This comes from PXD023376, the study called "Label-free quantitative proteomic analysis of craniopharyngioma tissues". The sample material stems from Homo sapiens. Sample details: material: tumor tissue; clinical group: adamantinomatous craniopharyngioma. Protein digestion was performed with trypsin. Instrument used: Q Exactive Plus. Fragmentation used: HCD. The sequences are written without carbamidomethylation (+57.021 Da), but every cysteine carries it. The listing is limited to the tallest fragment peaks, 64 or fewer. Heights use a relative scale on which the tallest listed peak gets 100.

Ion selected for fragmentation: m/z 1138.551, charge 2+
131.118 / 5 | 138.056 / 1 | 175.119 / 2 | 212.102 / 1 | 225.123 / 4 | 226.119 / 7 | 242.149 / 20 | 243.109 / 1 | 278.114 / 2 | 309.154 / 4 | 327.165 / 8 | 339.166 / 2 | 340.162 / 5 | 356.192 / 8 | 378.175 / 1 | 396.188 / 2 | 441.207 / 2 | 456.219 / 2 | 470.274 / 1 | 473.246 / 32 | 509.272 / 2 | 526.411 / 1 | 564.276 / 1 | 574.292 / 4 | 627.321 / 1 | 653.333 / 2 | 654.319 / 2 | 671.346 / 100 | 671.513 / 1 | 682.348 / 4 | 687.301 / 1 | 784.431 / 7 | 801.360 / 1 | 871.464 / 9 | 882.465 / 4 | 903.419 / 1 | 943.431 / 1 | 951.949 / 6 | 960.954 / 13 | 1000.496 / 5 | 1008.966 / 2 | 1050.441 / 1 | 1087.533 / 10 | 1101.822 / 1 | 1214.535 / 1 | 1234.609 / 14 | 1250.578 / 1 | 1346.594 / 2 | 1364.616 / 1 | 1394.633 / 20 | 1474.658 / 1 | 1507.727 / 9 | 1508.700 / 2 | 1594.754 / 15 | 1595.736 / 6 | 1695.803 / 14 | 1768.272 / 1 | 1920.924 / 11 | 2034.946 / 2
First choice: LQNPQTSLCFSESIPTPSNR (99%)
Modifications: only the fixed ones | Chemical formula: C96H154N28O34S | Calculated mass: 2275.0903 Da | Matched intensity: 90% | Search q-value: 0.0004 | Order not shown by the fragments: L1-Q2, P4-Q5, P17-N19
Peak assignments:
671.35,y6
473.25,y4
1394.63,y12
242.15,b2
1594.75,y14
1695.80,y15
1234.61,y11
960.95,y17(2+)
1920.92,y17
1087.53,y10
871.46,y8
1507.73,y13
356.19,b3
327.17,int PQT
784.43,y7
226.12,int PQ
951.95,y17-H2O(2+)
340.16,int QNP
1000.50,y9
225.12,b2-NH3
574.29,y5
309.15,int PQT-H2O
882.47,b8
682.35,b6
339.17,b3-NH3
2034.95,y18
653.33,y6-H2O
456.22,y4-NH3
654.32,y6-NH3
175.12,y1
441.21,int NPQT
1008.97,y18-H2O(2+)
1474.66,b13-H2O
243.11,int QN
212.10,int NP
903.42,y16-H2O(2+)
564.28,b5-NH3